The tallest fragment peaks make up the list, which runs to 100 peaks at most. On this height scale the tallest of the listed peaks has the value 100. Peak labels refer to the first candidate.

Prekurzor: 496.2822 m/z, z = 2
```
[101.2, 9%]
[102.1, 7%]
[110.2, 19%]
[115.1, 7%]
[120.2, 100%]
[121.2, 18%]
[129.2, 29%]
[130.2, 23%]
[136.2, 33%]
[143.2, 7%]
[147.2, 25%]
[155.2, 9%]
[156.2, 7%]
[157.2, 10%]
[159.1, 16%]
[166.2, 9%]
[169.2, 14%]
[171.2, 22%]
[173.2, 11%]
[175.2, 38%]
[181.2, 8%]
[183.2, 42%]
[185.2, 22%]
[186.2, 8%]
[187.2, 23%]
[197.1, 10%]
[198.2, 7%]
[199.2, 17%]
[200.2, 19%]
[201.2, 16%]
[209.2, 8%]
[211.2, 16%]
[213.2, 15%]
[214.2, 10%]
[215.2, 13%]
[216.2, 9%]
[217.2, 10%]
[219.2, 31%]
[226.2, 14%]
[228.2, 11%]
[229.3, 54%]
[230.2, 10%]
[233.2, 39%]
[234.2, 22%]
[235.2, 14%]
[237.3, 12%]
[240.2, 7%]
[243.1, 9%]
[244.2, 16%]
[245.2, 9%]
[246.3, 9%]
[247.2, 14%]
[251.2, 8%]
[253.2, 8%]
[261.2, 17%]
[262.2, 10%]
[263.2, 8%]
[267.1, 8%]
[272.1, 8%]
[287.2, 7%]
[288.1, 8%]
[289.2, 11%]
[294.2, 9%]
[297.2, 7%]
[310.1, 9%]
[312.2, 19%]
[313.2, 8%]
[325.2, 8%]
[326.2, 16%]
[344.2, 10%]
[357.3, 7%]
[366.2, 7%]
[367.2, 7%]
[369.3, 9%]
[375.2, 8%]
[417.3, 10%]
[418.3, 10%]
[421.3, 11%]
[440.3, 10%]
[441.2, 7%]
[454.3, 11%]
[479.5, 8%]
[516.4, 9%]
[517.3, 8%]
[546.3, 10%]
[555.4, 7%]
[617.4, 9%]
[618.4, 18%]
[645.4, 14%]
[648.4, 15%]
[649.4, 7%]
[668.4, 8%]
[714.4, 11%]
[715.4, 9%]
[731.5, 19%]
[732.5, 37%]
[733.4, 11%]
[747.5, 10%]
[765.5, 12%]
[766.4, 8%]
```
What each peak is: 147.2 [y1 +K], 375.2 [y3 +DI], 645.4 [y7], 200.2 [b2 +KA], 418.3 [b4 +FA], 546.3 [b6 +AG], 617.4 [b7 +A], 732.5 [b8 +D], 129.2 [y1-H2O], 357.3 [y3-H2O], 183.2 [b2-NH3], 714.4 [b8-H2O], 101.2 [a1], 120.2 [immonium F], 733.4 [b8 isotope]
First choice: KAFAAGADIK - 99%
Formula: C45H74N12O13
Matched intensity: 24%
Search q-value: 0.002
Protein: Probable enoyl-CoA hydratase, mitochondrial (409150, A0A7M7G0I9)
Residues: 98-107
Protein's organism: Apis mellifera
Peptide ends: one end was not made by the enzyme
Residues the ladder does not order: K1-A2, A5-G6

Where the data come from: Biological source: Apis mellifera. The protein sample was treated with trypsin for digestion. Spectra were recorded on Orbitrap Exploris 240 using HCD fragmentation. Fragment masses are of low resolution, good to about 0.5 m/z.